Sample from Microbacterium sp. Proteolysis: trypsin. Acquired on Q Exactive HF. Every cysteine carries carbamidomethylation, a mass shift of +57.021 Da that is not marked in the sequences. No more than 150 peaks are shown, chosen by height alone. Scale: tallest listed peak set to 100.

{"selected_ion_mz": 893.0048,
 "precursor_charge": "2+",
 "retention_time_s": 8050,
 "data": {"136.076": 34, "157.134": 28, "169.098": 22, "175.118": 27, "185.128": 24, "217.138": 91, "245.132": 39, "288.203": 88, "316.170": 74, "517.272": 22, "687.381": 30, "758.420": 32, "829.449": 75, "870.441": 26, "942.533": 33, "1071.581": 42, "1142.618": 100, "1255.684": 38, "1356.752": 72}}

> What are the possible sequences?
MIALTLAEIAAAVGGDLR [very strong, 99%]

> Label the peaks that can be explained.
y12 1142.618, a2 217.138, y2 288.203, y9 829.449, b3 316.170, y14 1356.752, y11 1071.581, b2 245.132, y13 1255.684, y10 942.533, y8 758.420, y7 687.381, internal-IA-CO 157.134, y1 175.118, internal-IA 185.128, y5 517.272

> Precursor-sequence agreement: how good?
Error +4.7 ppm vs. calculated m/z 893.0006.

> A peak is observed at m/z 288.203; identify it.
Ion y2 is the peak at m/z 288.203: the last 2 residues (LR), charge 1+.